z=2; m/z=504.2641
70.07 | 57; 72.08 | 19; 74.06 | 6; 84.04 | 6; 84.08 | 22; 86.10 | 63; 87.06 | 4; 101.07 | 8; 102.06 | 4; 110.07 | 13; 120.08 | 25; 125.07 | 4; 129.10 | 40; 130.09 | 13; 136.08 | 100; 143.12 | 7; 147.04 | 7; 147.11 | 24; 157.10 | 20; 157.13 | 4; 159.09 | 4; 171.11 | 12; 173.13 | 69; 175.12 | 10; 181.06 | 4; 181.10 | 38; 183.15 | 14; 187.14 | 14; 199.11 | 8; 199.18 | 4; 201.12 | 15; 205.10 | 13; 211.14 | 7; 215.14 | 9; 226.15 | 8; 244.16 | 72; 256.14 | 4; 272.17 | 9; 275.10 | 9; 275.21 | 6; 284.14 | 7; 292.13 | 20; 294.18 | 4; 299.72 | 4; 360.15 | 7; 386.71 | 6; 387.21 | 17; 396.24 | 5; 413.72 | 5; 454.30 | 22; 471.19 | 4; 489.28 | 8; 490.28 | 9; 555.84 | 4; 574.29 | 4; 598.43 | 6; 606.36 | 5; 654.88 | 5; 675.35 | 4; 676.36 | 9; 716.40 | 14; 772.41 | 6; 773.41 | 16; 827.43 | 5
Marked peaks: 147.11 [y1], 244.16 [y2], 454.30 [y4], 716.40 [y6], 292.13 [b2], 129.10 [y1-H2O], 130.09 [y1-NH3], 226.15 [y2-H2O], 827.43 [y7-NH3], 413.72 [y7-H2O^2+], 275.10 [b2-NH3], 183.15 [int PI-CO], 211.14 [int PI], 360.15 [int FDP], 70.07 [immonium P], 84.04 [immonium Q-NH3], 84.08 [immonium K-NH3], 86.10 [immonium L/I], 101.07 [immonium Q], 120.08 [immonium F], 136.08 [immonium Y]
Peptide: YQFDPIPK 99%
Formula: C49H70N10O13
Precursor error: +1.3 ppm
Intensity explained: 56%
Bond coverage: 4 of 7
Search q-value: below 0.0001
Observed mass: 1006.514 Da

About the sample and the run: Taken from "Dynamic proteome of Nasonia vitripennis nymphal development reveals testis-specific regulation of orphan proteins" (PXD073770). The biological material was derived from Nasonia vitripennis. Proteins were digested with trypsin. Mass spectrometer used: Q Exactive HF.